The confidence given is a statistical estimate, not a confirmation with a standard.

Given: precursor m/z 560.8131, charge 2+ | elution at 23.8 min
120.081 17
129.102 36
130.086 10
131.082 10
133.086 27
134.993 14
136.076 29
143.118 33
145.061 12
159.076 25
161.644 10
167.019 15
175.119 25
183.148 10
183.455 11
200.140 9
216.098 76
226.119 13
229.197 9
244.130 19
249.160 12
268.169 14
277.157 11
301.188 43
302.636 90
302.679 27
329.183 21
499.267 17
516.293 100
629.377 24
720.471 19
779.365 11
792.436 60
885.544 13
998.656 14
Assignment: TGGIYIPPFR
Confidence: firm
Elemental formula: C54H81N13O13 | Theoretical neutral mass: 1119.6077 Da | Mass error: +3.5 ppm | Intensity explained: 53% | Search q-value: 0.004 | Source protein: MI domain-containing protein (LOC100840252, I1ITC3) | Residues: 209-218 | Organism: Brachypodium distachyon
Peak identities:
m/z 120.081: F immonium
m/z 131.082: a2
m/z 136.076: Y immonium
m/z 159.076: b2
m/z 175.119: y1
m/z 216.098: b3
m/z 249.160: int. IY-CO
m/z 277.157: int. IY
m/z 301.188: a4
m/z 329.183: b4
m/z 499.267: y4-NH3
m/z 516.293: y4
m/z 629.377: y5
m/z 792.436: y6

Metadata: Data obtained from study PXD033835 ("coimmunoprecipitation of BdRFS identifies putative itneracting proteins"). The sample material stems from Brachypodium distachyon. The sample: material: leaf; health: healthy; extract: co-immunoprecipitation eluate, in-gel trypsin digest. Protease: trypsin. The mass spectrometer used was Q Exactive HF, with HCD as the fragmentation method.